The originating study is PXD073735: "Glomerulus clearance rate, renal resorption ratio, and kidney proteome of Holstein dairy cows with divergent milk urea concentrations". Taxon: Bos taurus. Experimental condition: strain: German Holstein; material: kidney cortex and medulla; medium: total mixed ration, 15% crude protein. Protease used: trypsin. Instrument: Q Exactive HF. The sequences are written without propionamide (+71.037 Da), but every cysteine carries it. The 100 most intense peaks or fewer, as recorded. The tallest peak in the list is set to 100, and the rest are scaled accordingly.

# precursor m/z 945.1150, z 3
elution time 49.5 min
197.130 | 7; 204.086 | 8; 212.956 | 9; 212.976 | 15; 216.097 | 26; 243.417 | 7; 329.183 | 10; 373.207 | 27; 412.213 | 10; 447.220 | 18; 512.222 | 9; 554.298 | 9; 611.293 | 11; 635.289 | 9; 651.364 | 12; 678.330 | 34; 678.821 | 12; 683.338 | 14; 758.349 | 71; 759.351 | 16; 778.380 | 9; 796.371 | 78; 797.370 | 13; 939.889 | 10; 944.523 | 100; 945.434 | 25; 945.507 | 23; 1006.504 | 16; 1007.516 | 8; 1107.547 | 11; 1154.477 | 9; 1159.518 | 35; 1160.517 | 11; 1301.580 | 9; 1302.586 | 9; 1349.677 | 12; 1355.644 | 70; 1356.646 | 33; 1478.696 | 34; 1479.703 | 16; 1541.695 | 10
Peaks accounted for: 373.207 -> y3, 758.349 -> y6, 1159.518 -> y9, 1355.644 -> y11, 678.330 -> y11²⁺, 1541.695 -> y13, 512.222 -> b4, 611.293 -> b5, 796.371 -> b7, 447.220 -> b8²⁺, 1006.504 -> b9, 1107.547 -> b10, 1349.677 -> b13, 1478.696 -> b14, 778.380 -> b7-H2O, 197.130 -> PV internal, 216.097 -> SQ internal, 759.351 -> y6+i, 797.370 -> b7+i, 1007.516 -> b9+i, 1160.517 -> y9+i, 1356.646 -> y11+i, 1479.703 -> b14+i
Leading candidate: CLHSVGQPLTGQGEPVSQWPCNPEK
Est. probability: 99%
Molecular formula: C122H189N35O39S2
Theoretical neutral mass: 2832.3323 Da
Bond coverage: 12 of 24
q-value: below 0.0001
From protein: Phosphoenolpyruvate carboxykinase [GTP], mitochondrial (PCK2, F1MDS3)
Location: 210-234
Species: Bos taurus
Neutral mass: 2832.323 Da
Order not shown by the fragments: C1-S4, G6-Q7, G11-Q12, P15-V16, S17-W19, P20-N22, P23-K25